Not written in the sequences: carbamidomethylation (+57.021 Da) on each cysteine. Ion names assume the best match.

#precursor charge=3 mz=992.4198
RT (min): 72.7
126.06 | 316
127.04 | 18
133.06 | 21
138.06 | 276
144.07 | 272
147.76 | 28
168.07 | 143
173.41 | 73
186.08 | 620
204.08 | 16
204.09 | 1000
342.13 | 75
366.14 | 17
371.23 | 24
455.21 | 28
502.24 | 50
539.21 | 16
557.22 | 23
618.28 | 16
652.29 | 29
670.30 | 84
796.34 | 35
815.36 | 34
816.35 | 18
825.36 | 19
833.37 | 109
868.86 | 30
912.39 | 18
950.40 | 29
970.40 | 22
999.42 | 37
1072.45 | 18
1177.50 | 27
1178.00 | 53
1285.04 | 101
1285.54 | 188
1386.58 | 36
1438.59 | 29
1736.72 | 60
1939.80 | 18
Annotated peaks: none
Possible peptides: unidentified

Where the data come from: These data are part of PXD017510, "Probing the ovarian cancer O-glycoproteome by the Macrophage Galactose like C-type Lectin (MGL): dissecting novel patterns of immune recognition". Biological source: Homo sapiens. Sample details: strain: OVCAR-3; material: total cell lysate; genotype: COSMC knockout (SimpleCell); medium: RPMI 1640 with 10% fetal calf serum; health: ovarian cancer; extract: VVA lectin weak affinity chromatography Tn-glycopeptide enrichment. Proteins were subjected to digestion with trypsin. Fragmentation: HCD; instrument: Orbitrap Fusion.